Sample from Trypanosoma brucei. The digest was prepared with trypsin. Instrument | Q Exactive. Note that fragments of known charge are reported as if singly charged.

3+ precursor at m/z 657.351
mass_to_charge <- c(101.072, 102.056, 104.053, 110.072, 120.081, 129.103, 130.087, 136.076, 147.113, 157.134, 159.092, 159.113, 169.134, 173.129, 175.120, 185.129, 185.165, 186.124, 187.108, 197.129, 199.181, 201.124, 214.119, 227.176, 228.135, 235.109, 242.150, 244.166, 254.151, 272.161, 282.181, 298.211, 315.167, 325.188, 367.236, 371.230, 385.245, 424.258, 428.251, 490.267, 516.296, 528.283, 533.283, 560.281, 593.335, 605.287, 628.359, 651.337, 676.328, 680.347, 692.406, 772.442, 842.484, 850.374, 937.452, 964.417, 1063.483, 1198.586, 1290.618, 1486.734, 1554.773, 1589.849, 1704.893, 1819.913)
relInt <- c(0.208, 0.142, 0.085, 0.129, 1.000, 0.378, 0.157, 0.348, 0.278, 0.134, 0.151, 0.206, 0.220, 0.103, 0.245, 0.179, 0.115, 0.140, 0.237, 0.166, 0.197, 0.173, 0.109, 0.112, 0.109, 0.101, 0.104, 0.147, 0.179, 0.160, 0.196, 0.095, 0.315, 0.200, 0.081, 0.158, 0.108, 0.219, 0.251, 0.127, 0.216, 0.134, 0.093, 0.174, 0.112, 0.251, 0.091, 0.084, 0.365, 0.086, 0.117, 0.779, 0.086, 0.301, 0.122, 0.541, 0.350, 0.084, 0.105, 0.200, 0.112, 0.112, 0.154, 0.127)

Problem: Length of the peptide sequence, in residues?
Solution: 20 residues long.

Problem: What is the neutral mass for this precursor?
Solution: With 1.00728 as the proton mass, (m/z − 1.00728) × 3 = 1969.031 Da.

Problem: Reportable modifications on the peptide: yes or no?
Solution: Yes, it carries propionamide on C13.

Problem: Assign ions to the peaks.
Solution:
147.113 → y1
490.267 → y5
605.287 → y6
676.328 → y7
850.374 → y8
964.417 → y9
1063.483 → y10
1290.618 → y13
1486.734 → y15
187.108 → b2
371.230 → b4
129.103 → y1-H2O
130.087 → y1-NH3
201.124 → y2-NH3
282.181 → b3-H2O
159.113 → a2
228.135 → int. VGA
254.151 → int. PVG
272.161 → int. SLA
298.211 → int. LAL
325.188 → int. PVGA
367.236 → int. LPVG
385.245 → int. SLAL
424.258 → int. PVGAV

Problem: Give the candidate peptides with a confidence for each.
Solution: VSLALPVGAVVNC(pam)ADNTGAK (prob. 0.90)

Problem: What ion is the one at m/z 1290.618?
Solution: What appears at m/z 1290.618 is y13, namely the last 13 residues (GAVVNCADNTGAK), charge 1+.

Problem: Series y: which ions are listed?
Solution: y1, y5, y6, y7, y8, y9, y10, y13 and y15.

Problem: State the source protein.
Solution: 60S ribosomal protein L23, putative (Tb09.211.2630, Q38DP2), residues 15 to 34.